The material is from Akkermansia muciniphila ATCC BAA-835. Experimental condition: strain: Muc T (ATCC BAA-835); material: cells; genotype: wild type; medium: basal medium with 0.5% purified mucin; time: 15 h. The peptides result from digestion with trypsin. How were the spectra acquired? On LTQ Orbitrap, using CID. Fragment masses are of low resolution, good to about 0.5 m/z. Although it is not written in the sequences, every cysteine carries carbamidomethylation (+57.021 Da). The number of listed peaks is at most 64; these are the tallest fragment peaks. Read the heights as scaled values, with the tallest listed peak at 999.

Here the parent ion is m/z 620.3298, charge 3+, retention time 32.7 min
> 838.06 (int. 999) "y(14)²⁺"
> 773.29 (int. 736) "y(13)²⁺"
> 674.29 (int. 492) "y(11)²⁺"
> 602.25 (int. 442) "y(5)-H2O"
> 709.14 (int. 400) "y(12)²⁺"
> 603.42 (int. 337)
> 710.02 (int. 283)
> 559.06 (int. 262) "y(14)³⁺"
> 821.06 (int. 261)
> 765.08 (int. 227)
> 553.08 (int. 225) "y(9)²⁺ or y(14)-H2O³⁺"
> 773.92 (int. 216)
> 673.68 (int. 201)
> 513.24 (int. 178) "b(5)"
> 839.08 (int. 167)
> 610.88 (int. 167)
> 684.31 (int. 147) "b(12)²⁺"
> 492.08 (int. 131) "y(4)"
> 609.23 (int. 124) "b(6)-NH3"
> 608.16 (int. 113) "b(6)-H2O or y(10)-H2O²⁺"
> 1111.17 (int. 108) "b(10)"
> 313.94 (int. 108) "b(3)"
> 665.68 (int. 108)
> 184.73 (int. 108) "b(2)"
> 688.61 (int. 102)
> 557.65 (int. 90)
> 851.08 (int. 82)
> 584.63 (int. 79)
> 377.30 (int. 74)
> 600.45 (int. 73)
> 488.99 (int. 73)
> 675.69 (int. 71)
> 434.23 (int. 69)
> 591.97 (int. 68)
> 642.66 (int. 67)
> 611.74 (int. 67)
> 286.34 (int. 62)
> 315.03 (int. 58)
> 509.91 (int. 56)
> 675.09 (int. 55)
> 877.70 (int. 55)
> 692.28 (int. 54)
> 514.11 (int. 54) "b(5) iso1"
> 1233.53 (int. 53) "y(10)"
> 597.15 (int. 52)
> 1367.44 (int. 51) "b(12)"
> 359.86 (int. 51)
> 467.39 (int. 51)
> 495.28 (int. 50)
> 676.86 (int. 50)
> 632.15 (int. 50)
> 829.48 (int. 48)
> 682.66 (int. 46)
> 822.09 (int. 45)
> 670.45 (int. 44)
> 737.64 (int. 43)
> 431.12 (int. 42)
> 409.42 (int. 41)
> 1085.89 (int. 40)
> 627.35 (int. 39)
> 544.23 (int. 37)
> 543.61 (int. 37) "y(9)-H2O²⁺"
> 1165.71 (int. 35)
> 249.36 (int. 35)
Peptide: ALEQALENIEKQPGYR [0.99]
Molecular formula: C81H131N23O27 | Precursor error: +4.9 ppm | Share of listed intensity explained: 54% | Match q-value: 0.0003 | Species: Akkermansia muciniphila | Measured neutral mass: 1857.968 Da